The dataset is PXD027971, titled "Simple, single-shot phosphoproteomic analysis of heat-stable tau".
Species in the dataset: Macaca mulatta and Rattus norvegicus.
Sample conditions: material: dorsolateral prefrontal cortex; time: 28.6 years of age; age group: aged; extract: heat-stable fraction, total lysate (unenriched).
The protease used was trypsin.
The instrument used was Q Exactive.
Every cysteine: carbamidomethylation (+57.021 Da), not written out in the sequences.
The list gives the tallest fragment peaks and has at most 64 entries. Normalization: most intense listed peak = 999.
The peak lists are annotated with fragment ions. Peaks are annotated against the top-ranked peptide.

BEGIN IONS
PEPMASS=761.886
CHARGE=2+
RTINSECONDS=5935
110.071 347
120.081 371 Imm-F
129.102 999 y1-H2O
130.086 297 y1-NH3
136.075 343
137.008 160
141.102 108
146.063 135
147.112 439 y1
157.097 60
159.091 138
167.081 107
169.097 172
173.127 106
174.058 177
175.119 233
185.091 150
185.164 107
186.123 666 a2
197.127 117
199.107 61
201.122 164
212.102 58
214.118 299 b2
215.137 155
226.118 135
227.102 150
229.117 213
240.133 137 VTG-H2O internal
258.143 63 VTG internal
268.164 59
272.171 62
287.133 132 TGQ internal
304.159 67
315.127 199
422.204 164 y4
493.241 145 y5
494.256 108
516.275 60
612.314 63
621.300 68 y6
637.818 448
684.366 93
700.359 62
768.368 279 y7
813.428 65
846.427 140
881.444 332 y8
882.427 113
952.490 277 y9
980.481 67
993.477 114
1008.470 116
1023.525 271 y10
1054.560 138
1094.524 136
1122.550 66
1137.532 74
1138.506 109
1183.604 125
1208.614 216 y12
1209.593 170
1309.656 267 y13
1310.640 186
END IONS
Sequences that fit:
* NVTGQAALFQASGMK, 0.99
Matched intensity: 47% | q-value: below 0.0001